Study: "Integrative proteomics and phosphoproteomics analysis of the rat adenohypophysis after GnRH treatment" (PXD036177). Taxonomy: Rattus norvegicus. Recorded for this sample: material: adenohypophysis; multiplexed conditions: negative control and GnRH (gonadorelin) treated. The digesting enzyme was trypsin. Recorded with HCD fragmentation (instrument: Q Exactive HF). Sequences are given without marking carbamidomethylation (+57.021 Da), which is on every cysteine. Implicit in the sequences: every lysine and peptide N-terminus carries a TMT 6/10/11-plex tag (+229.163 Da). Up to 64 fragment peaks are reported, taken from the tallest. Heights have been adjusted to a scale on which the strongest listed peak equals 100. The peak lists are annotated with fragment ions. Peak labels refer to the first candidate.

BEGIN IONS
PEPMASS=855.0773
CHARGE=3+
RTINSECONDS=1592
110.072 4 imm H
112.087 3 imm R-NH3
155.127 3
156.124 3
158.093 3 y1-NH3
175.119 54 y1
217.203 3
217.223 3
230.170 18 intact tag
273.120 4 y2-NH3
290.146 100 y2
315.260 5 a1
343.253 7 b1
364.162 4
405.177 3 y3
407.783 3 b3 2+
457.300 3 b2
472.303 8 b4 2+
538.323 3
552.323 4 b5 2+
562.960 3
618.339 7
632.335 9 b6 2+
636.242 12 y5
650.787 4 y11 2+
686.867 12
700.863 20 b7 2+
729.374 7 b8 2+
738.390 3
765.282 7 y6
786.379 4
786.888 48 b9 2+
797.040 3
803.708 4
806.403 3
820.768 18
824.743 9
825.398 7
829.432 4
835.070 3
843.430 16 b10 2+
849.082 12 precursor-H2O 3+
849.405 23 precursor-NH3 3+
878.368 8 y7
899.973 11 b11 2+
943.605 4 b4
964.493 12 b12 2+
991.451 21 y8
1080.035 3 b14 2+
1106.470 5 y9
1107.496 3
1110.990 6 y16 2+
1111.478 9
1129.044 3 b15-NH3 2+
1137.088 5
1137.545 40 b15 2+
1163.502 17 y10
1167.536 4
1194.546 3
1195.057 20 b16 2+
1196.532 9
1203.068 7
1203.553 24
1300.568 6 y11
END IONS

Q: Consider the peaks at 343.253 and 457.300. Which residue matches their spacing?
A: The separation is 114.047, consistent with asparagine (N) at residue mass 114.043.

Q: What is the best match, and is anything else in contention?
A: INKECCHGDLLECADDR
Reliability: firm, 99%

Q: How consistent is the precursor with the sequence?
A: theoretical_mz=855.0750; error=+2.7 ppm.